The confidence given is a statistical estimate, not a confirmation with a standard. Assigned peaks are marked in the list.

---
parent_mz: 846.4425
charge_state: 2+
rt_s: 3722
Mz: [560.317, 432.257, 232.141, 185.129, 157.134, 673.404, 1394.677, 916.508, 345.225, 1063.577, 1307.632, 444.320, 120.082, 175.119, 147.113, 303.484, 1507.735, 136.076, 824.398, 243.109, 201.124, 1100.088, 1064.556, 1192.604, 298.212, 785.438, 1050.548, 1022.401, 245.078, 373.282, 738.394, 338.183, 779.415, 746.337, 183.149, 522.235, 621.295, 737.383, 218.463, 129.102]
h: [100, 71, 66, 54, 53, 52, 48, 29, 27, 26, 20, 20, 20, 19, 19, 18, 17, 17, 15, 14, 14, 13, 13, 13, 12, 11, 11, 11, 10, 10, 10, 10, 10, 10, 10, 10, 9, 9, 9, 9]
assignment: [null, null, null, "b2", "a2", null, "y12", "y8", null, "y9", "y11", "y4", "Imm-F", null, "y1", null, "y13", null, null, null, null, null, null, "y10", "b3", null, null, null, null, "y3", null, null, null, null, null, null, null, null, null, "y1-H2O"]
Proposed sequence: AILSDEFDEDIALIK
Reliability: 0.99
Other candidates: n/a
Elemental formula: C76H122N16O27 | Monoisotopic mass: 1690.8665 Da | Error: +2.3 ppm | Protein: LD07624p (Dmel\CG10927, Q7K157) | Order not shown by the fragments: A1-I2, D8-I11

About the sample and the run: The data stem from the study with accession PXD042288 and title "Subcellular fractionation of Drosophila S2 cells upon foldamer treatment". Sample source (organism): Drosophila melanogaster. The study examines how synthetic foldamers that mimic double-stranded DNA affect the chromatin-bound proteome, with a focus on interference with the origin recognition complex. Drosophila cells were grown with 10 µM foldamer or without foldamer for 48 h, then separated into subcellular fractions for proteomic comparison. Proteins were cut into peptides with trypsin. Spectra were recorded on Q Exactive HF using HCD fragmentation.